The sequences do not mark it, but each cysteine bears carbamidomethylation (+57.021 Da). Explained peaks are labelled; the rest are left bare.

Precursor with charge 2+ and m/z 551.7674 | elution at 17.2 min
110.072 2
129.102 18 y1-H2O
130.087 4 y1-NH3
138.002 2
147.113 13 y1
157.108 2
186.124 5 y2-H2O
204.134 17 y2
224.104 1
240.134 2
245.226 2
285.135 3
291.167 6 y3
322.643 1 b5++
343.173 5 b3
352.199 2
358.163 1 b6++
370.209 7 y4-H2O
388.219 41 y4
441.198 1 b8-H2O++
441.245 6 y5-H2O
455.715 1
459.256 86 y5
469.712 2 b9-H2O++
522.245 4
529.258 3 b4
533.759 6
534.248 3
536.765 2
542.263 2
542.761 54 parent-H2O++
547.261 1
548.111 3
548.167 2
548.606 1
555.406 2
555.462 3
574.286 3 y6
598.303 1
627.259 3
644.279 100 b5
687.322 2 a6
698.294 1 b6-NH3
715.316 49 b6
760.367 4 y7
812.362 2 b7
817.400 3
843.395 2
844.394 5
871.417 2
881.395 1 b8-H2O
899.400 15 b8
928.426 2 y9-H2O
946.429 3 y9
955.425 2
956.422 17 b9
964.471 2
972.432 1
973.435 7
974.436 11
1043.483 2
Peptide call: RGEWDAPSGK - almost certain
Modifications: none
Monoisotopic mass: 1101.5203 Da
Error: -0.1 ppm
Backbone bonds with an ion: 8 of 9

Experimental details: Fragmentation mode: HCD. The sample consists of synthetic peptides.